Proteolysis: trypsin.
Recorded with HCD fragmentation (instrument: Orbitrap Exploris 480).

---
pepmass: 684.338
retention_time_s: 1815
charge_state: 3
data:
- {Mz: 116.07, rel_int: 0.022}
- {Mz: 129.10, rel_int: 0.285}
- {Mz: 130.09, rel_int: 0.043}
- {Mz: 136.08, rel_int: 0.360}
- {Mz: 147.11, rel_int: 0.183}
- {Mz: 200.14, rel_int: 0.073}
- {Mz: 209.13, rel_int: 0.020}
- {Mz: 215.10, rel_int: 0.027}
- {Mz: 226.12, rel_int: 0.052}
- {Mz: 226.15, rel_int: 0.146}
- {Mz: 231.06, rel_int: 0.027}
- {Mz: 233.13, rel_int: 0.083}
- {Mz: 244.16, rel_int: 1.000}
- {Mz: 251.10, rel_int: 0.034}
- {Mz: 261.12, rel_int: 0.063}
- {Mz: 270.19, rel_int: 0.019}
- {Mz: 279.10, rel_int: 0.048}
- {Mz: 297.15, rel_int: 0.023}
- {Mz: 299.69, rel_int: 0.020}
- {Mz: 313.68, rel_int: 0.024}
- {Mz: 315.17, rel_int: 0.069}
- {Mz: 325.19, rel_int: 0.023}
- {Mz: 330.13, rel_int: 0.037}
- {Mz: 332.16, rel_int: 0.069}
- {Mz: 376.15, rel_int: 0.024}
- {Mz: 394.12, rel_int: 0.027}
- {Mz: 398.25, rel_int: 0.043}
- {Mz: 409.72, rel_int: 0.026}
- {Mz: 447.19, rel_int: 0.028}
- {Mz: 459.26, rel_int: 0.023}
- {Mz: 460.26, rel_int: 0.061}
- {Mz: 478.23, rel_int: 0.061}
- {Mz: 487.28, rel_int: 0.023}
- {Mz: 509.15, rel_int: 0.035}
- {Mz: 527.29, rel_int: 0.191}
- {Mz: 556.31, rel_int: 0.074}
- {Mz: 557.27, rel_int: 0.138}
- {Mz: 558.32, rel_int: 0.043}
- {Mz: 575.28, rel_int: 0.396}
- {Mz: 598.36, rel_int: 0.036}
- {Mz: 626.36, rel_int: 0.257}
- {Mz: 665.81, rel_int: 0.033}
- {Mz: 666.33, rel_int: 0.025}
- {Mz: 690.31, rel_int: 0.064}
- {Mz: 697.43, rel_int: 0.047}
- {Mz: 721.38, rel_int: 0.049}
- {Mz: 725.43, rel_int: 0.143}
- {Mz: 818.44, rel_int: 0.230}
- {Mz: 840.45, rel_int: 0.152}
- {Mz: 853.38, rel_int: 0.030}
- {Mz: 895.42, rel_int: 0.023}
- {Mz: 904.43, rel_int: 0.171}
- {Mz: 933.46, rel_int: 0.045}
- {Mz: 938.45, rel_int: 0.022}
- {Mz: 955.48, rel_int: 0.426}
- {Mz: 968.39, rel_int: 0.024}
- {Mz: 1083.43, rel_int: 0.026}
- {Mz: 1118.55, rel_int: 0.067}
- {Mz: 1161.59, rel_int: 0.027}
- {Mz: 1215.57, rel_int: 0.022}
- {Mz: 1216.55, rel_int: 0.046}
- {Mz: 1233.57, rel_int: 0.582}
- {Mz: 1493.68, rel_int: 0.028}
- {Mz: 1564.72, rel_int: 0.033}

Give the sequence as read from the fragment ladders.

The precursor is at m/z 684.338, its charge is 3+, and its neutral mass is 2049.992 Da.

We read the y series from the C-terminus, starting from water plus a proton (19.018):
y1 147.11: +128.09 = K
y2 244.16: +97.05 = P
y4 487.28: +243.12 = a gap that fits D + K, or G + W, or R + S (order open)
y5 558.32: +71.04 = A
y6 721.38: +163.06 = Y
y7 818.44: +97.06 = P
y8 933.46: +115.02 = D
What is left from the last y ion to MH+: 1117.54 = an open gap

b ions in order from the N-terminus, measured from a proton (1.007):
b2 270.19: +269.18 = a gap that fits L/I + R (order open)
b3 398.25: +128.06 = Q
b4 527.29: +129.04 = E
b5 626.36: +99.07 = V
b6 725.43: +99.07 = V
b7 840.45: +115.02 = D
b8 955.48: +115.03 = D
b9 1118.55: +163.07 = Y
b10 1233.57: +115.02 = D
b12 1493.68: +260.11 = a gap that fits L/I + M(+15.99), or P + Y (order open)
b13 1564.72: +71.04 = A

From these steps alone: {269.18}QEVVDDYDPYA{243.12}PK.

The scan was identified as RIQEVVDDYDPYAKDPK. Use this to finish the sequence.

269.18: RI, 269.185 by calculation
243.12: KD, 243.122 by calculation
Its calculated mass is 2050.001 Da, and the precursor gives 2049.992.

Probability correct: 99%
Explained peaks:
| m/z | ion |
|---|---|
| 244.16 | y2 |
| 1233.57 | b10 |
| 955.48 | b8 |
| 575.28 | internal PYAKD |
| 136.08 | immonium Y |
| 129.10 | y1-18 |
| 626.36 | b5 |
| 818.44 | y7 |
| 527.29 | b4 |
| 147.11 | y1 |
| 904.43 | b15^2 |
| 840.45 | b7 |
| 226.15 | y2-18 |
| 725.43 | b6 |
| 233.13 | internal PY-28 |
| 200.14 | internal AK |
| 332.16 | internal PYA |
| 315.17 | internal AKD |
| 1118.55 | b9 |
| 261.12 | internal PY |
| 460.26 | internal PYAK |
| 478.23 | internal YAKD |
| 721.38 | y6 |
| 279.10 | internal DY |
| 697.43 | a6 |
| 1216.55 | b10-17 |
| 933.46 | y8 |
| 398.25 | b3 |
| 558.32 | y5 |
| 130.09 | y1-17 |
| 330.13 | internal VDD |
| 598.36 | a5 |
| 509.15 | internal DDYD |
| 251.10 | internal DY-28 |
| 1564.72 | b13 |
| 665.81 | b11^2 |
| 1493.68 | b12 |
| 447.19 | internal DPYA |
| 394.12 | internal DDY |
| 215.10 | internal VD |
| 231.06 | internal DD |
| 409.72 | y7^2 |
| 313.68 | b5^2 |
| 487.28 | y4 |
| 895.42 | b15-18^2 |
| 1215.57 | b10-18 |
| 938.45 | b8-17 |
| 270.19 | b2 |